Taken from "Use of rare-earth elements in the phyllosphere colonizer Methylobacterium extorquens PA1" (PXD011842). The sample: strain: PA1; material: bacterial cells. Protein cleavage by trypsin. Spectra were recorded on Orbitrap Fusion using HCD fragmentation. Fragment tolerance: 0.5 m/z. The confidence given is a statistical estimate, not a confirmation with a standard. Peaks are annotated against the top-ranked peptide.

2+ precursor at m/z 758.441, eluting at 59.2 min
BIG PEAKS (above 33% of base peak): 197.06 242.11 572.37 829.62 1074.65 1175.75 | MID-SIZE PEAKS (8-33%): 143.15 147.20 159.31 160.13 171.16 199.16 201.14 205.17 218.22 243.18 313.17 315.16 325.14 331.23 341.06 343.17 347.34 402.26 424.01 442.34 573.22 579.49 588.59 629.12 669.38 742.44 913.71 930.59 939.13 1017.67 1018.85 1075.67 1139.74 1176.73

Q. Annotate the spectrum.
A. 147.20 [y1 +K], 218.22 [y2 +A], 331.23 [y3 +I], 402.26 [y4 +A], 572.37 [y6 +GL], 742.44 [y8 +GI], 829.62 [y9 +S], 930.59 [y10 +T], 1017.67 [y11 +S], 1074.65 [y12 +G], 1175.75 [y13 +T], 588.59 [y13(2+)], 143.15 [b2 +AA], 242.11 [b3 +V], 442.34 [b5 +VT], 201.14 [y2-17], 579.49 [y13-18(2+)], 669.38 [b8-18], 313.17 [a4 or y3-18], 573.22 [y6+i], 1018.85 [y11+i], 1075.67 [y12+i], 1176.73 [y13+i]

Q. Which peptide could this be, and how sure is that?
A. AAVVTGSTSGIGLAIAK
P(correct): 99%
Could also be: none close

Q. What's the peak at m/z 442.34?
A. What appears at m/z 442.34 is b5, namely the first 5 residues (AAVVT), charge 1+.

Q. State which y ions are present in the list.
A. y1, y2, y3, y4, y6, y8, y9, y10, y11, y12 and y13.

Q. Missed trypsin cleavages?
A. Missed cleavages: none.